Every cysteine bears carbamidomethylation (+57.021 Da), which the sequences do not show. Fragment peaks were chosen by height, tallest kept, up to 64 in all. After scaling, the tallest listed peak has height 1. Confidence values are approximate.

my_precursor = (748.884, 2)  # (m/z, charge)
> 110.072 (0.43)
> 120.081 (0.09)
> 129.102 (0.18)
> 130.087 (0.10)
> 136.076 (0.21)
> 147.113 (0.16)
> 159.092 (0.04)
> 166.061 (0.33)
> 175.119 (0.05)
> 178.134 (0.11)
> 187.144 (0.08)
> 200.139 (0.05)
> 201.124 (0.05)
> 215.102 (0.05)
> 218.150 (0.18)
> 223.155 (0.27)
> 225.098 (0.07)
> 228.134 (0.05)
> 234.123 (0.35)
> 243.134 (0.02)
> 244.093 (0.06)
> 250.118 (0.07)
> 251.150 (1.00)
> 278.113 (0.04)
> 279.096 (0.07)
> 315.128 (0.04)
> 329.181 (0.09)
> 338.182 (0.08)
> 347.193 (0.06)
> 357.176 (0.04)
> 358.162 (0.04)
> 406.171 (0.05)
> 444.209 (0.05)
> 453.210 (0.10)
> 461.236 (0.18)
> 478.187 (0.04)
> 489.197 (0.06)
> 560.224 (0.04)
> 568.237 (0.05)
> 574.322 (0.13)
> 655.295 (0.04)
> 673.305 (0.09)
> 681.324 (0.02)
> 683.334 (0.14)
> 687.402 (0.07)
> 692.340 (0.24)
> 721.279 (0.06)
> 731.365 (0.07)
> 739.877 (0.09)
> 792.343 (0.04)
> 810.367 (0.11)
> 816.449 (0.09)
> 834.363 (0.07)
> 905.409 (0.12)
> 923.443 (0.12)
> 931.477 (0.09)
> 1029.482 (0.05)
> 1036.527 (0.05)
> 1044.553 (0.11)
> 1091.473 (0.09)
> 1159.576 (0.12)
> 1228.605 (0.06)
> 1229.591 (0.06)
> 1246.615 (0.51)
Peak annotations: y1 +K = 147.113, y2 +A = 218.150, y3 +E = 347.193, y4 +N = 461.236, y5 +L = 574.322, y6 +L = 687.402, y7 +E = 816.449, y8 +D = 931.477, y9 +L = 1044.553, y10 +D = 1159.576, y11 +S = 1246.615, y12++ +H = 692.340, b2 +LH = 251.150, b3 +S = 338.182, b4 +D = 453.210, b6 +LD = 681.324, b7 +E = 810.367, b8 +L = 923.443, b9 +L = 1036.527, y1-H2O = 129.102, y1-NH3 = 130.087, y2-H2O = 200.139, y2-NH3 = 201.124, y3-H2O = 329.181, y4-NH3 = 444.209, y11-H2O = 1228.605, y11-NH3 = 1229.591, y12-H2O++ = 683.334, b7-H2O = 792.343, a2 = 223.155, precursor-H2O++ = 739.877, internal-HS = 225.098, internal-LN = 228.134, internal-EL = 243.134, internal-NE = 244.093, internal-NEA = 315.128, internal-LNE = 357.176, internal-LDE = 358.162, H immonium = 110.072
Rank 1: LHSDLDELLNEAK [confident]
Modified residues: none
Calculated mass: 1495.7518 Da
Share of listed intensity explained: 70%
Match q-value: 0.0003

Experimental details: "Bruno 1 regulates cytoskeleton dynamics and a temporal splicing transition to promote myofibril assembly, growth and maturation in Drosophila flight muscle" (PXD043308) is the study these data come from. Source species: Drosophila melanogaster. Recorded for this sample: material: flight muscle. The protease here was trypsin. Instrument: Q Exactive HF (fragmentation by HCD).